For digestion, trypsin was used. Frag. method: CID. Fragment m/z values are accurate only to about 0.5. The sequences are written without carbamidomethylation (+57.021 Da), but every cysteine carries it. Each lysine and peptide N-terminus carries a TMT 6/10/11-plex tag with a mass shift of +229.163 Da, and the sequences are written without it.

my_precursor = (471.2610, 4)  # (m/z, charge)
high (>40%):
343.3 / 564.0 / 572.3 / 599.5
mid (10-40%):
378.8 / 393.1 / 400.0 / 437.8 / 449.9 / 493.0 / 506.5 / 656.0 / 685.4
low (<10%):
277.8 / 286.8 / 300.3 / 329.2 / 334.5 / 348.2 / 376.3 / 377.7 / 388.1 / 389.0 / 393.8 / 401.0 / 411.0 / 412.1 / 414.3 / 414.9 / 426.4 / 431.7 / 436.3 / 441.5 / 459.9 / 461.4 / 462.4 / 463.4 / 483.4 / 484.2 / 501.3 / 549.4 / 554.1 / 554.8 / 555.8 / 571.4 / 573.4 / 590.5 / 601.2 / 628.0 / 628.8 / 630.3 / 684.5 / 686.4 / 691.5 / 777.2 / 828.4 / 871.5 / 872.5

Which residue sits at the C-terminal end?
Arginine, R.

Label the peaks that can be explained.
378.8: b6^2+
393.1: y6^2+
400.0: y10^3+
414.3: b2
436.3: b7^2+
437.8: y11^3+
449.9: y7^2+
493.0: b8^2+
501.3: b3
506.5: y8^2+
549.4: b9^2+
564.0: y9^2+
572.3: b4
573.4: b4 M+1
599.5: y10^2+
656.0: y11^2+
685.4: b5
686.4: b5 M+1
871.5: b7
872.5: b7 M+1

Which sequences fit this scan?
ALSAIADLLTNEHER 0.99

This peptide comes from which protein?
Catenin delta-1 (CTNND1, O60716), residues 711 to 725.